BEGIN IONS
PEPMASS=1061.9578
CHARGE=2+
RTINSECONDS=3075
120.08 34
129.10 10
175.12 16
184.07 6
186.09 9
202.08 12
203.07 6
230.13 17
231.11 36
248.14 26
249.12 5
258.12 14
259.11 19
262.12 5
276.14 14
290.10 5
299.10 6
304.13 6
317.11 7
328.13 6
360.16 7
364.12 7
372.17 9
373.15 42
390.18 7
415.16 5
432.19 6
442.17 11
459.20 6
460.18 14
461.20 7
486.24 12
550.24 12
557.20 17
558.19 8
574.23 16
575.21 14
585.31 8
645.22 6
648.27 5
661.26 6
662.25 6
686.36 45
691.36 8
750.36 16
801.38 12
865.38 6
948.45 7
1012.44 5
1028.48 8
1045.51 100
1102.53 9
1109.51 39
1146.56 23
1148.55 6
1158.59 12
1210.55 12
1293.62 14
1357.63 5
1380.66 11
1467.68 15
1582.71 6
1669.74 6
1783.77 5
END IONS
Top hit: QFNSDSSFTPFDTVNNM[+15.9949]R
Match confidence: confident
Other contenders: none in contention
PTMs: oxidation on M17; Calculated monoisotopic mass: 2121.9062 Da; Precursor error: -2.4 ppm; Matched intensity: 79%; Backbone bonds with an ion: 10 of 17; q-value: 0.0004; Protein: chitinase (AFUA_3G07160, A4D9F7); Location: 53-70; Observed mass: 2121.901 Da
Peak identities: 120.08 imm F, 175.12 y1, 184.07 int. NS-18, 202.08 int. NS, 203.07 int. SD, 231.11 int. FT-18, 248.14 a2, 249.12 int. FT, 258.12 b2-18, 259.11 b2-17, 262.12 int. FN, 276.14 b2, 290.10 int. SDS, 299.10 int. NSD-18, 317.11 int. NSD, 360.16 int. PFD, 372.17 b3-18, 373.15 b3-17, 390.18 b3, 459.20 b4-18, 460.18 b4-17, 486.24 y4-64, 550.24 y4, 574.23 b5-18, 575.21 b5-17, 585.31 y5-64, 661.26 b6-18, 662.25 b6-17, 686.36 y6-64, 750.36 y6, 801.38 y7-64, 865.38 y7, 948.45 y8-64, 1012.44 y8, 1045.51 y9-64, 1109.51 y9, 1146.56 y10-64, 1210.55 y10, 1293.62 y11-64, 1357.63 y11, 1380.66 y12-64, 1582.71 y14-64, 1669.74 b15-18, 1783.77 b16-18

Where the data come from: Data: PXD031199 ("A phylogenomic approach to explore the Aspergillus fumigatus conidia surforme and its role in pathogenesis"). Sample details: material: conidial surface peptides (trypsin shaving); medium: potato dextrose agar. The peptides result from digestion with trypsin. Run on Q Exactive HF.